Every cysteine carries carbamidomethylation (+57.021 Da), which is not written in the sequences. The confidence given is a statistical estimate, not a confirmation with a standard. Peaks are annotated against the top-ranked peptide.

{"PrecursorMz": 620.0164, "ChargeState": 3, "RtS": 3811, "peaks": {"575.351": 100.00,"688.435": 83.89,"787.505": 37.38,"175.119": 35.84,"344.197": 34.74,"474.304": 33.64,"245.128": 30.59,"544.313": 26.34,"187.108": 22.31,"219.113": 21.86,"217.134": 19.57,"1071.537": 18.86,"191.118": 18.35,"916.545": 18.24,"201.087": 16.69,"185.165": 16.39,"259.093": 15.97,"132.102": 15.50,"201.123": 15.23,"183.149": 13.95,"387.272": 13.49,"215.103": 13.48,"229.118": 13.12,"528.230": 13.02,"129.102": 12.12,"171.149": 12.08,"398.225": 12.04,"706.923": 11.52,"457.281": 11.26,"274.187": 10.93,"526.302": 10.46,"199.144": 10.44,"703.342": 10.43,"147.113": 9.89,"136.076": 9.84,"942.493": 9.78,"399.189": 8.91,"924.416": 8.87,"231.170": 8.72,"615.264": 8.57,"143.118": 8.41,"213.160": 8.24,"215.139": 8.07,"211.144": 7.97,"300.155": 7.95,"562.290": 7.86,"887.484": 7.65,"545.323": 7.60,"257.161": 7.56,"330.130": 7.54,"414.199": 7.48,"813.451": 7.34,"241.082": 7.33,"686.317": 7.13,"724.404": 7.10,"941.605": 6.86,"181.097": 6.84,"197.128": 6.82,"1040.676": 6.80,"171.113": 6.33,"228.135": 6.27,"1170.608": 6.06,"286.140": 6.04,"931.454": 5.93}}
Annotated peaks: 175.119 is y1, 274.187 is y2, 387.272 is y3, 474.304 is y4, 575.351 is y5, 688.435 is y6, 787.505 is y7, 916.545 is y8, 245.128 is b2, 344.197 is b3, 457.281 is b4, 544.313 is b5, 813.451 is b8, 942.493 is b9, 1071.537 is b10, 1170.608 is b11, 257.161 is y2-NH3, 526.302 is b5-H2O, 724.404 is b7-H2O, 217.134 is a2, 185.165 is VL-CO internal, 197.128 is IT-H2O internal, 201.087 is AE internal, 201.123 is LS internal, 213.160 is VL internal, 215.139 is IT internal, 229.118 is EV internal, 241.082 is EE-H2O internal, 259.093 is EE internal, 286.140 is SPT internal, 330.130 is AEE internal, 399.189 is PTAE internal, 528.230 is PTAEE internal
Matches:
1. PFVLSPTAEEVITSLVR	0.99
Modifications: none
Calculated mass: 1857.0248 Da
Matched intensity: 67%
Bonds covered: 13 of 16
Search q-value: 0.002
Species: Aliivibrio salmonicida
Order not fixed by the main ion series: P1-F2, P6-A8

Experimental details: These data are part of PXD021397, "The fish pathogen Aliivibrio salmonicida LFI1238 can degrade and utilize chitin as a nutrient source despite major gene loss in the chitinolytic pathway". Taxonomy: Aliivibrio salmonicida LFI1238. Recorded for this sample: strain: LFI1238; medium: minimal medium with 1% beta-chitin as sole carbon source; time: mid-exponential phase. Proteins were subjected to digestion with trypsin. Run on Q Exactive, fragmented with HCD.